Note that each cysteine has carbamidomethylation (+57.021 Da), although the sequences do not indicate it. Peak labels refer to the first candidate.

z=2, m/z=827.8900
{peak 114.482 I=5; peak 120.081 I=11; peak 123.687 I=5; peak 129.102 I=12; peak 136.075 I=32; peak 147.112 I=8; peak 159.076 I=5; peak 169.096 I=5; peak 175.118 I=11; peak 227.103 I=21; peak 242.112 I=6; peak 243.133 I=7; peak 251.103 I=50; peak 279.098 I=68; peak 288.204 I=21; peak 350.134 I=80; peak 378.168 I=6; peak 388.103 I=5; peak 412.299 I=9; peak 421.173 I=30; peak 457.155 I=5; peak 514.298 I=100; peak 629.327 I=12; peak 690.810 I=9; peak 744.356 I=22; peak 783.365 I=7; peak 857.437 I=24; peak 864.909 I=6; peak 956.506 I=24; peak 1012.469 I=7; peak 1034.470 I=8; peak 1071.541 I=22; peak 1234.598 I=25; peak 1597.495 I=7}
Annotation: 175.118 = y1 +R, 288.204 = y2 +L, 514.298 = y4 +PE, 629.327 = y5 +D, 744.356 = y6 +D, 857.437 = y7 +L, 956.506 = y8 +V, 1071.541 = y9 +N(+0.98), 1234.598 = y10 +Y, 279.098 = b2 +DY, 350.134 = b3 +A, 421.173 = b4 +A, 251.103 = a2, 227.103 = internal-PE, 243.133 = internal-EL, 378.168 = internal-YN(+0.98)V, 457.155 = internal-DDPE, 136.075 = immonium Y
Match: DYAAYN(+0.98)VLDDPELR (confidence 99%)
Chemical formula: C73H107N17O27
Precursor error: +8.0 ppm
Explained intensity: 83%
Cleavages seen: 11 of 13
Organism: Homo sapiens
Observed mass: 1653.765 Da
Residues whose order the peaks leave open: D1-Y2, P11-E12

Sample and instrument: Source organism: Homo sapiens. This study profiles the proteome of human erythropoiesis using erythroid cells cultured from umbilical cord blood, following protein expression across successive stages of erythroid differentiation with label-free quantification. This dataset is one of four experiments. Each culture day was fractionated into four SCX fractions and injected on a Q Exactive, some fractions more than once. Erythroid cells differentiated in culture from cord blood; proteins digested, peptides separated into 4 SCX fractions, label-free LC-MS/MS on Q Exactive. Recorded for this sample: material: erythroid cells differentiated from umbilical cord blood; fraction: SCX fraction 2; method: label-free, Q Exactive. Proteins were proteolysed with trypsin. The technique used to fragment the peptides was HCD.